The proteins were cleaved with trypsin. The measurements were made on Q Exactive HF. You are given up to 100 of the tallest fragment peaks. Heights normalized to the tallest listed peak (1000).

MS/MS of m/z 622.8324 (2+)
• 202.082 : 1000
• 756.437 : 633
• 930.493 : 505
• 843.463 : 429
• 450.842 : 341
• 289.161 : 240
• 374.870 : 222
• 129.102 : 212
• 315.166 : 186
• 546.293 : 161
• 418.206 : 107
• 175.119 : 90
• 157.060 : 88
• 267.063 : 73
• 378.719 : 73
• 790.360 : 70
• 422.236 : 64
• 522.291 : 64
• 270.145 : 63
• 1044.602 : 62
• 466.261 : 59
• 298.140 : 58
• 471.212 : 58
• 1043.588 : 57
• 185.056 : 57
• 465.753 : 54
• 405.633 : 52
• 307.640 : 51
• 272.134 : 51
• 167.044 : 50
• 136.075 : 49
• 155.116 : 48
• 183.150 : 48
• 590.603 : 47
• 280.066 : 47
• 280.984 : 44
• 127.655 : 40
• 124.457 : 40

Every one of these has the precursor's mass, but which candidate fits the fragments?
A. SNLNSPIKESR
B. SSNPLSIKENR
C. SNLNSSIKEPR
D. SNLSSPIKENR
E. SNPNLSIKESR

D
Compare the matched b and y ions: 7 for A, 4 for B, 7 for C, 14 for D and 4 for E.

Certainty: 99%
Peak identities: y1 = 175.119, b2-NH3 = 185.056, b2 = 202.082, y2-NH3 = 272.134, y2 = 289.161, b3-NH3 = 298.140, b3 = 315.166, y6++ = 378.719, y3 = 418.206, y7++ = 422.236, y8++ = 465.753, b5-H2O = 471.212, y9++ = 522.291, y4 = 546.293, y6 = 756.437, y7 = 843.463, y8 = 930.493, y9 = 1043.588